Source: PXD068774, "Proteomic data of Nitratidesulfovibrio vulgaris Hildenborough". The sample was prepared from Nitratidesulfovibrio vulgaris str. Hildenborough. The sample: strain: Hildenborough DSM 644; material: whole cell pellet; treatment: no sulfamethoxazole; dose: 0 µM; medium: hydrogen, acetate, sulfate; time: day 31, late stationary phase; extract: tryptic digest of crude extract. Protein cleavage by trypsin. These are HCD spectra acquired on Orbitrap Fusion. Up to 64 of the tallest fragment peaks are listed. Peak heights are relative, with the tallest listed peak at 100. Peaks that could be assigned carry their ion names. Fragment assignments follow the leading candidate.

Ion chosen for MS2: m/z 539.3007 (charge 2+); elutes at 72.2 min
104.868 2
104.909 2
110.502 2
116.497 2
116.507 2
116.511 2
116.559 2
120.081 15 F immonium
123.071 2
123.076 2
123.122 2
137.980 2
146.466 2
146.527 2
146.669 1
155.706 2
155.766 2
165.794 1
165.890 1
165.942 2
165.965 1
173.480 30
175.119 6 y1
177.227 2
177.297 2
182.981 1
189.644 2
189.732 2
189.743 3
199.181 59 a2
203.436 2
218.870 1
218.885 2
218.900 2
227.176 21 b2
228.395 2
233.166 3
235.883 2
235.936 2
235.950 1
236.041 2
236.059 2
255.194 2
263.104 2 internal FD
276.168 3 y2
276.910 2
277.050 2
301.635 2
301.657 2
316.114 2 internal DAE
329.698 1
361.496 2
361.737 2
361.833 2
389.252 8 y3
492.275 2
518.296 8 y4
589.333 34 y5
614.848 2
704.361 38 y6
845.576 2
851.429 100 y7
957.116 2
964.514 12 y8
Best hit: LLFDAELTR
P(correct): 99%
Modified residues: none; Calculated mass: 1076.5866 Da; Mass error: +0.2 ppm; Matched intensity: 73%; Backbone bonds with an ion: 8 of 8; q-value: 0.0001; Precursor neutral mass: 1076.587 Da; Order not shown by the fragments: none